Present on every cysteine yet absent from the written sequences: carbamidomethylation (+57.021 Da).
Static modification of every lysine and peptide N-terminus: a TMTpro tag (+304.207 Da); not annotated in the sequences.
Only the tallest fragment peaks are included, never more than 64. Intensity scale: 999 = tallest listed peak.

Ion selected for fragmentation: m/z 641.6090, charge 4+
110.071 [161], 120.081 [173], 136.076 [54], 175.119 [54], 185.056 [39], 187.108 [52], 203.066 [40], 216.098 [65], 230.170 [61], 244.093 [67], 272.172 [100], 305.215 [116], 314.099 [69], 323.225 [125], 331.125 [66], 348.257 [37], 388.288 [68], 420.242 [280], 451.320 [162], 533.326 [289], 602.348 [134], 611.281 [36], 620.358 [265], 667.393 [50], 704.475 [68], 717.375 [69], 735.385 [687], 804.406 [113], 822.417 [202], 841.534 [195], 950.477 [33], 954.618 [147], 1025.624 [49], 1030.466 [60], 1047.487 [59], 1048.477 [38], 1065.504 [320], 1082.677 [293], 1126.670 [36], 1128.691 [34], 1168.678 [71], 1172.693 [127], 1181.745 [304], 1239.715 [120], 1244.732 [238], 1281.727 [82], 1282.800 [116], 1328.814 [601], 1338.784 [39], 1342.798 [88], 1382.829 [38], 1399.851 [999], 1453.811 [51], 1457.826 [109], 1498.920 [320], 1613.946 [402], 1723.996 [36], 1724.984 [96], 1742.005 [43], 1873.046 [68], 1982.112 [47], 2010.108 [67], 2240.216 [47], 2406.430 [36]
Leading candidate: DLSDSQDVAFVQLHKPR
Chance of being right: 0.99
Calculated monoisotopic mass: 2562.4051 Da | Error: +0.7 ppm | Matched intensity: 76% | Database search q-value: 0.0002 | Observed mass: 2562.407 Da | Order taken from the database: none
Interpreted peaks: [(1399.851, "y9"), (735.385, "b4"), (1328.814, "y8"), (1613.946, "y11"), (1065.504, "b7"), (1498.920, "y10"), (1181.745, "y7"), (1082.677, "y6"), (533.326, "b2"), (420.242, "b1"), (620.358, "b3"), (822.417, "b5"), (841.534, "y4"), (120.081, "imm. F"), (110.071, "imm. H"), (954.618, "y5"), (602.348, "b3-H2O"), (305.215, "cleaved tag"), (804.406, "b5-H2O"), (272.172, "y2"), (1724.984, "y12-NH3"), (717.375, "b4-H2O"), (704.475, "y3"), (244.093, "QD internal"), (331.125, "DSQ internal"), (216.098, "SQ internal"), (1047.487, "b7-H2O"), (175.119, "y1"), (1742.005, "y12"), (203.066, "SD internal"), (185.056, "SD-H2O internal"), (1048.477, "b7-NH3"), (1382.829, "y9-NH3"), (1723.996, "y12-H2O"), (950.477, "b6")]

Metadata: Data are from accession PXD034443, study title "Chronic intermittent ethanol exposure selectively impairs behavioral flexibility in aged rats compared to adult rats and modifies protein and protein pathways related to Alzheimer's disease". The sample derives from Rattus norvegicus. Sample conditions: material: hippocampus; time: young adult (8 weeks old at start); tmt mix: ethanol gavage and water gavage rats; fraction: 2. The protein sample was treated with trypsin for digestion. Acquisition was done on Q Exactive HF.